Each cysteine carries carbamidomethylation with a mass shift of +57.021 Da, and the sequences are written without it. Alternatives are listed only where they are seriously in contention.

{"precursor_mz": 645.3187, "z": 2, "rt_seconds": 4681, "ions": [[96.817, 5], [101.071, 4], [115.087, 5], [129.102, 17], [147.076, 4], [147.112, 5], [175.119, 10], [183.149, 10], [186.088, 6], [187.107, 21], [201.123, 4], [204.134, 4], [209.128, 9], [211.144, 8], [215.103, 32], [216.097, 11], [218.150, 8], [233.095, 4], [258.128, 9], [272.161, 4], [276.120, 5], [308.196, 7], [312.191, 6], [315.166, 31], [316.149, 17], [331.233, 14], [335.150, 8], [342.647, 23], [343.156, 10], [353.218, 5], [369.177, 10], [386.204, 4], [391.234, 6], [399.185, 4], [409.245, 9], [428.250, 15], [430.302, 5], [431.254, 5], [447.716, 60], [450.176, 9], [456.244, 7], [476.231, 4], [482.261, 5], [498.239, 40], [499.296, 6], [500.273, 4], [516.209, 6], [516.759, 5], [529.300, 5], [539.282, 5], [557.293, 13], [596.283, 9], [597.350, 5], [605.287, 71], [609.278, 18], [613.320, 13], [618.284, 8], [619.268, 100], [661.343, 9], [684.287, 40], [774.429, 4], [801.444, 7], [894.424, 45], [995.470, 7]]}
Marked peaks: 175.119 [y(1)], 476.231 [b(9)-NH3^2], 516.209 [b(4)], 516.759 [y(9)^2], 597.350 [y(6)-CH4SO], 613.320 [prec-CH4SO^2], 661.343 [y(6)], 774.429 [y(7)]
Plausible peptides:
1) AWEEIGGKPM[+15.9949]R	0.90
Modified residues: oxidation on M10
Theoretical neutral mass: 1288.6234 Da
Precursor mass error: -0.4 ppm
Explained intensity: 6%
Bond coverage: 4 of 10
Observed mass: 1288.623 Da

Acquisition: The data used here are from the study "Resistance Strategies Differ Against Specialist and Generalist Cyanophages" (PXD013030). Sample details: organism: Synechococcus; treatment: uninfected. Digested with trypsin. How were the spectra acquired? On Q Exactive, using HCD.